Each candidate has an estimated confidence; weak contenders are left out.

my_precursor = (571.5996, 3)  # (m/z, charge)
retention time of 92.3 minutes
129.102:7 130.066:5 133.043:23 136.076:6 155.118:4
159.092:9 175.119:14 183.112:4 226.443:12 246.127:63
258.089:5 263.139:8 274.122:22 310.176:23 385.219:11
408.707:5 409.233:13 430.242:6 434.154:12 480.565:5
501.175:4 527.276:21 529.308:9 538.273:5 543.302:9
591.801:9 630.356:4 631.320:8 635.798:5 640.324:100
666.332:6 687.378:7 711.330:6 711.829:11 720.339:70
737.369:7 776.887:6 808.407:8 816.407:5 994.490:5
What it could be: {"C(cam)LC(cam)PEGFSLSSSGRR": "good"}
PTMs: carbamidomethylation on C1 and carbamidomethylation on C3
Theoretical neutral mass: 1711.7770 Da
Precursor mass error: -0.0 ppm
Bond coverage: 6 of 14
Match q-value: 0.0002
From protein: Fibrillin-1 (FBN1, P35555)
Location: 2038-2052
Precursor neutral mass: 1711.777 Da
Residues whose order the peaks leave open: G6-R14
Annotated peaks: 133.043 is a1+ | 175.119 is y1+ | 246.127 is a2+ | 258.089 is internal C(cam)P | 274.122 is b2+ | 434.154 is b3+ | 480.565 is y13+++ | 527.276 is y10++ | 591.801 is y11++ | 640.324 is y12++ | 711.330 is y13-H2O++ | 711.829 is y13-NH3++ | 720.339 is y13++ | 776.887 is y14++
Probable second peptide in the scan: RATTVTGTPC(cam)QDWAAQEPHR (4+), giving 409.233 is y3+ | 430.242 is b4+ | 529.308 is b5+ | 538.273 is y4+ | 630.356 is b6+ | 666.332 is y5+ | 687.378 is b7+ | 737.369 is y6+ | 808.407 is y7+ | 994.490 is y8+

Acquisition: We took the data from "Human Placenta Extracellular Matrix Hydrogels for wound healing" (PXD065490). The sample is from Homo sapiens. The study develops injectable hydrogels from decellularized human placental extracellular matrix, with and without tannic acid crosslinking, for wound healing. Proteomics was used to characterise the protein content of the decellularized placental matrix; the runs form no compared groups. Proteins were subjected to digestion with trypsin. MS used: Orbitrap Exploris 480.